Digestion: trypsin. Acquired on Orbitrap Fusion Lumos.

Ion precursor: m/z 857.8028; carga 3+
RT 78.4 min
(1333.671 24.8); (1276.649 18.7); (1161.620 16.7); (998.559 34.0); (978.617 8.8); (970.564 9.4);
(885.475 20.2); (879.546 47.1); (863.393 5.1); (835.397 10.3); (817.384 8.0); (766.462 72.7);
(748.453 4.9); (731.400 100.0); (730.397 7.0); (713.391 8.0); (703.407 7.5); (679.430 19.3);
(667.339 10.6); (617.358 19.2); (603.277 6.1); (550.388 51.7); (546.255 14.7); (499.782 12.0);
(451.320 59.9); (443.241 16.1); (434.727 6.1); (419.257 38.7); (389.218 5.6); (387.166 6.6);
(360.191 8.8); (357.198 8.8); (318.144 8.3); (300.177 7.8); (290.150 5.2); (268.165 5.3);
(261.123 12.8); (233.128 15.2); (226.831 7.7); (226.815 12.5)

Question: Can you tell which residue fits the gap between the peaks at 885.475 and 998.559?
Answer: Gap: 113.084 | Match: leucine or isoleucine (L/I) | Residue mass: 113.084

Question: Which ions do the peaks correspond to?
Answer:
451.320 y1
550.388 y2
679.430 y3
766.462 y4
879.546 y5
978.617 y6
419.257 b1
617.358 b3
731.400 b4
885.475 b6
998.559 b7
1161.620 b8
1276.649 b9
1333.671 b10
748.453 y4-18
713.391 b4-18
703.407 a4
970.564 a7
233.128 PY-28 internal
261.123 PY internal
268.165 PGL internal
318.144 GPY internal
360.191 PYV internal
546.255 PGLYN(deam) internal
603.277 PGLYN(deam)G internal

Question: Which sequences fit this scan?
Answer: (tmtpro)-NPTNPGLYN(deam)GPYVISEVK(tmtpro) (very strong)